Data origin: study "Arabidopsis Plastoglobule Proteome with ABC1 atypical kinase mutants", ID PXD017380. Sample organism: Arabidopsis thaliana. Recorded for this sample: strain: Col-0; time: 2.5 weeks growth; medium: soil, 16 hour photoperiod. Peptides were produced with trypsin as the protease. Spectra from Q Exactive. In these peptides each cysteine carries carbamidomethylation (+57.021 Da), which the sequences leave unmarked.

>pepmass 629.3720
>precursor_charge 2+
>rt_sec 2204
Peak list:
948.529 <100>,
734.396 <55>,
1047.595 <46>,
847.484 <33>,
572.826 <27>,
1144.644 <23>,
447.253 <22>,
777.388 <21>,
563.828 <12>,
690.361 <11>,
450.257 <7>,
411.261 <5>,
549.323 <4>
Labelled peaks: 549.323 y4, 734.396 y6 +GQ, 847.484 y7 +L, 948.529 y8 +T, 1047.595 y9 +V, 1144.644 y10 +P, 572.826 y10(2+), 411.261 b4, 563.828 y10-18(2+)
Candidate: IPVTLGQVFQR - firm, 99%
Precursor mass error: +4.2 ppm
Intensity explained: 84%
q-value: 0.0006
Neutral mass: 1256.729 Da
Specificity: one end was not made by the enzyme
Residues whose order the peaks leave open: G6-Q7, V8-R11